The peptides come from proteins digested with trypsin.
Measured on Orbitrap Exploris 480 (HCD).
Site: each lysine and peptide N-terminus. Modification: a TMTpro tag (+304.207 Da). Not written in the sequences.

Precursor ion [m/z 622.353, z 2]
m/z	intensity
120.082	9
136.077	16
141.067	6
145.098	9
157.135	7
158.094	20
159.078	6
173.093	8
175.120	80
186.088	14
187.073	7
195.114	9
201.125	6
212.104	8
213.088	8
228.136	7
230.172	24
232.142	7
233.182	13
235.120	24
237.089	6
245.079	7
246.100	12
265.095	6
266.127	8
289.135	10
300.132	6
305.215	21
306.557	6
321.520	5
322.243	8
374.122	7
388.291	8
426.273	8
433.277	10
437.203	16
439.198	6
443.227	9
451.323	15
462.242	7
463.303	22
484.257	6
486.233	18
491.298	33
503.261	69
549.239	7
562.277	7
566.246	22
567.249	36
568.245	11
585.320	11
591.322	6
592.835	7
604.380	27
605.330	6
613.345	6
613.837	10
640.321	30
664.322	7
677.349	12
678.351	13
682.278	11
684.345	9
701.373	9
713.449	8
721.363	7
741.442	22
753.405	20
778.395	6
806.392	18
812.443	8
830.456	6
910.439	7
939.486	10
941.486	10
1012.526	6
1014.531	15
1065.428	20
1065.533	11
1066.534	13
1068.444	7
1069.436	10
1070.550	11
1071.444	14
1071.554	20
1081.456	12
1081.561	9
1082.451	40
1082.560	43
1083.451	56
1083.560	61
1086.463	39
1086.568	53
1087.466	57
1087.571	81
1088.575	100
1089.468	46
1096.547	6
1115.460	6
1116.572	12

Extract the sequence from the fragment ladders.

Precursor m/z 622.353, charge 2+, neutral mass 1242.691 Da.

y-ion ladder, read starting at the C-terminus, from H2O plus a proton (19.018):
y1 175.120: +156.102 = R
y2 232.142: +57.022 = G
y(n) 503.261: +271.119 = possibly D + R (order not shown)
y(n) 640.321: +137.060 = H
y(n) 753.405: +113.084 = L/I
MH+ exceeds the last y ion by 490.29, corresponding to W with the terminal +304.21

b ladder as read from the N-terminus, with a proton (1.007) as the base:
b1 491.298: +490.291 = W with the terminal +304.21
b2 604.380: +113.082 = L/I
b3 741.442: +137.062 = H

From these steps alone: WLH(271.119 Da)GR. Each L may be isoleucine.

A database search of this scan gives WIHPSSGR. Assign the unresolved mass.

The gap of 271.119 is PSS, calculated 271.117.
Peptide mass: 1242.679 Da (calculated).

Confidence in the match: 98%
Assigned peaks: y1-NH3 = 158.094; y1 = 175.120; y2 = 232.142; intact tag = 305.215; a1 = 463.303; y5-NH3 = 486.233; b1 = 491.298; y5 = 503.261; b2 = 604.380; parent-H2O²⁺ = 613.345; parent-NH3²⁺ = 613.837; y6 = 640.321; a3 = 713.449; b3 = 741.442; y7 = 753.405